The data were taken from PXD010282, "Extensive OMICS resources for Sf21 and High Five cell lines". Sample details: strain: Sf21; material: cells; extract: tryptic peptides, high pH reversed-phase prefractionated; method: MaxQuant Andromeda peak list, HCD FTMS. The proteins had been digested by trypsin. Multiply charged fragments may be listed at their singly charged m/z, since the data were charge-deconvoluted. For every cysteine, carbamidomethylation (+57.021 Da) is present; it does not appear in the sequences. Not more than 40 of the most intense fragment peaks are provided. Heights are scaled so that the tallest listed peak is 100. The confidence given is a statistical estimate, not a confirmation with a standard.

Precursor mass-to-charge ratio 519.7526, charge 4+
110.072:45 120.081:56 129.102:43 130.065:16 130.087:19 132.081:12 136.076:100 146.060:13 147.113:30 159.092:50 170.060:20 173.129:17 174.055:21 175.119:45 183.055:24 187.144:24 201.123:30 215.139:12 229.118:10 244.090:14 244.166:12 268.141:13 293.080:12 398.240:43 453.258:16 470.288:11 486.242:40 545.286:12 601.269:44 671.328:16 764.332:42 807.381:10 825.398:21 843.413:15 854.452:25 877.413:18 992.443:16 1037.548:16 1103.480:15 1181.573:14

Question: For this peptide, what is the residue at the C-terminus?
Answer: Arginine, symbol R.

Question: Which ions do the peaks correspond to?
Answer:
136.08,immonium Y
159.09,immonium W
175.12,y1
110.07,immonium H
601.27,y5
764.33,y6
486.24,y4
201.12,int DL-CO
187.14,int TL-CO
825.40,b7-H2O
877.41,y7
992.44,y8
453.26,b4
671.33,b5
843.41,b7
1103.48,y9-NH3
1181.57,b10-H2O
268.14,b2-NH3
215.14,int TL
229.12,int DL

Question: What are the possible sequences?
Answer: QRPAW(diox)ATLQDLYDSSHR
ID confidence: 90%

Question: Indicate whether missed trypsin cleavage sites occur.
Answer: The peptide contains none.